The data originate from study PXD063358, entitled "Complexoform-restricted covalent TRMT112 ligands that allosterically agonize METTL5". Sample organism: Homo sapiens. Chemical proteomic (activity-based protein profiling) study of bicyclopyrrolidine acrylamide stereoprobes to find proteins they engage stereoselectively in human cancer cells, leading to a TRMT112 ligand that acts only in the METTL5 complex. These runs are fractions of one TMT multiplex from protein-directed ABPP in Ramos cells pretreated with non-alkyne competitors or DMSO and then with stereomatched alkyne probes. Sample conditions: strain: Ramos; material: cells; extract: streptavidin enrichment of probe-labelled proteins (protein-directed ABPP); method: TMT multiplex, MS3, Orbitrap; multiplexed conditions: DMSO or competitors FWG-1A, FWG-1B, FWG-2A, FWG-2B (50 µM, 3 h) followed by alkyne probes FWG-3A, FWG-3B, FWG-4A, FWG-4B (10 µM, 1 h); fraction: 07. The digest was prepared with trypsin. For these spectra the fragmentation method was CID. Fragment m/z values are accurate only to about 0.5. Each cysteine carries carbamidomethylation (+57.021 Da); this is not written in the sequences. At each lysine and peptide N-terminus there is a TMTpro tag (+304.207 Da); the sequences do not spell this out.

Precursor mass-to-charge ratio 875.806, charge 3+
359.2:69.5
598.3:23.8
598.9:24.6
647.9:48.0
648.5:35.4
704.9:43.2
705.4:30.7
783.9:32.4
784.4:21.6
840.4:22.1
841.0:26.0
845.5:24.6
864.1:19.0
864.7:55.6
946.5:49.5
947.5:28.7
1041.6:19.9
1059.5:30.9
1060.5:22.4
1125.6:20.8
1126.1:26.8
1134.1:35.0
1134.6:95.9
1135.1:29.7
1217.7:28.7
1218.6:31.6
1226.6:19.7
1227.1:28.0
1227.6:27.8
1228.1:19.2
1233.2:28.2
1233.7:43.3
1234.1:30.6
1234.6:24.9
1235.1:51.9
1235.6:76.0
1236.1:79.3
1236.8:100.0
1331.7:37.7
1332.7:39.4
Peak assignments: {"359.2": "y3 +SPR", "845.5": "y8", "946.5": "y9 +T", "1059.5": "y10 +L", "1217.7": "y12 +GT", "1331.7": "y13 +N", "598.3": "b6^2", "647.9": "b7^2 +V", "704.9": "b8^2 +N", "783.9": "b10^2 +GT", "840.4": "b11^2 +L", "1134.1": "b17^2", "1226.6": "b19^2 +SP", "1125.6": "b17-17^2 or b17-18^2", "947.5": "y9+i", "1060.5": "y10+i", "1332.7": "y13+i"}
Best candidate: KGTENGVNGTLTSNVADSPR
P(correct): 0.90
Molecular formula: C97[13C]14H187N29[15N]4O39; Monoisotopic mass: 2624.4015 Da; Share of listed intensity explained: 38%; Cleavages seen: 8 of 19; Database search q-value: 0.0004; Protein: Translocating chain-associated membrane protein 1 (TRAM1, Q15629); Stretches of unproven order: K1-G6, G9-T10, S13-D17, S18-P19